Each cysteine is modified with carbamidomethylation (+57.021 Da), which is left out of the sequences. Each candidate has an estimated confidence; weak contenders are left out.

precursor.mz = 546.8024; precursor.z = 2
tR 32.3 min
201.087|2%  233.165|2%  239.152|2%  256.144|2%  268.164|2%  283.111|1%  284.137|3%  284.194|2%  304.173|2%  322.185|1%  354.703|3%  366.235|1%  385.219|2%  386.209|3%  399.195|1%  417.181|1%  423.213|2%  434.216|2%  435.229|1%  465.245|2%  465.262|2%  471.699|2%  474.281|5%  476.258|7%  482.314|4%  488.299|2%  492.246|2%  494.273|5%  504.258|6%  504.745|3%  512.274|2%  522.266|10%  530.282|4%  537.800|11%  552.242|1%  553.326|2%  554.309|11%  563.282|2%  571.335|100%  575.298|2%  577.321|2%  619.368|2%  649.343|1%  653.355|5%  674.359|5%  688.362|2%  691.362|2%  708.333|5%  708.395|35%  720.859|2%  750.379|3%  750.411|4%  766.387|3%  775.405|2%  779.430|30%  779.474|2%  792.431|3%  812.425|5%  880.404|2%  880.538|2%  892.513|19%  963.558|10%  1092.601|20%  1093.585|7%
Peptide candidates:
1. EALAHPWIR: 0.99
Monoisotopic mass: 1091.5876 Da | Mass error: +2.4 ppm | Cleavages seen: 6 of 8 | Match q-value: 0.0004 | Neutral mass: 1091.590 Da | Residues the ladder does not order: W7-R9
Peaks accounted for: {"b2": 201.087, "int LAH": 322.185, "y5^2+": 354.703, "y3": 474.281, "a5": 494.273, "b5-H2O": 504.258, "b5": 522.266, "parent-H2O^2+": 537.800, "y4-H2O": 553.326, "y4-NH3": 554.309, "y4": 571.335, "y5-NH3": 691.362, "y5": 708.395, "y6": 779.430, "y7": 892.513, "y8": 963.558, "parent": 1092.601}

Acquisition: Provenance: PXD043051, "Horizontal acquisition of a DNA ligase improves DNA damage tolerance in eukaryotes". The origin of the sample is Adineta vaga. Experimental condition: material: whole animal soluble protein extract. Digestion was done with trypsin. MS used: timsTOF Pro.